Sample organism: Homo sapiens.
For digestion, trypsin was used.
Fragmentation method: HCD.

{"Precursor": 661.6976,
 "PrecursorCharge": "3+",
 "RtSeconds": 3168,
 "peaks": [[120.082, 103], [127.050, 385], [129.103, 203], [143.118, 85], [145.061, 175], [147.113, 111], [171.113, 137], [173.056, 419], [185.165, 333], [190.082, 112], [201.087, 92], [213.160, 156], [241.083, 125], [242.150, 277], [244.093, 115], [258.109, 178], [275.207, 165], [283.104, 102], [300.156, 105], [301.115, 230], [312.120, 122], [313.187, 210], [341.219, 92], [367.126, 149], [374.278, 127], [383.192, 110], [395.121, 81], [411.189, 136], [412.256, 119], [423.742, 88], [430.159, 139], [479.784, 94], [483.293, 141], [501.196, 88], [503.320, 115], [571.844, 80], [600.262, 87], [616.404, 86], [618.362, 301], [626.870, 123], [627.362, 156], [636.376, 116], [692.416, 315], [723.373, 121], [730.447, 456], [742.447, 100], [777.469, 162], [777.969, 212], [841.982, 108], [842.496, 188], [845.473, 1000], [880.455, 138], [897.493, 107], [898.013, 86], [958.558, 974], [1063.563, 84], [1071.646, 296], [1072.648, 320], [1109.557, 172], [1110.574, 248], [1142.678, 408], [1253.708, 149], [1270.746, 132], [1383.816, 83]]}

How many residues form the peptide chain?
It has 18 residues.

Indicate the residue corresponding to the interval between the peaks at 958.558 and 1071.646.
The spacing of 113.088 matches leucine or isoleucine (L/I), whose residue mass is 113.084.

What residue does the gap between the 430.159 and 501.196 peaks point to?
The match is alanine (A): gap 71.037, residue mass 71.037.

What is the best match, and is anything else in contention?
#1 GDQEAVLQAILN(deam)NLEVKK - fairly confident, 95%

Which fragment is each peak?
y7+ (845.473); y8+ (958.558); y6+ (730.447); b2+ (173.056); y10+ (1142.678); int VL-CO (185.165); y9+ isotope (1072.648); y12++ (692.416); y9+ (1071.646); int LQ (242.150); b3+ (301.115); y14++ isotope (777.969); int LQA (313.187); y1-H2O+ (129.103); int QE (258.109); a2+ (145.061); y2+ (275.207); y14++ (777.469); int VL (213.160); y11-NH3++ (627.362); y11-NH3+ (1253.708); b4+ (430.159); int AV (171.113); y11+ (1270.746); y3+ (374.278); y11-H2O++ (626.870); int AVLQ (412.256); y4+ (503.320); int DQ (244.093); y1+ (147.113); y15++ (841.982); int EAV (300.156); b3-H2O+ (283.104); y8++ (479.784); int EA (201.087); int VLQ (341.219); b5+ (501.196); b6+ (600.262); y5+ (616.404); int AV-CO (143.118); y12+ (1383.816); y10++ (571.844)

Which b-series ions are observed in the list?
b2, b3, b4, b5 and b6.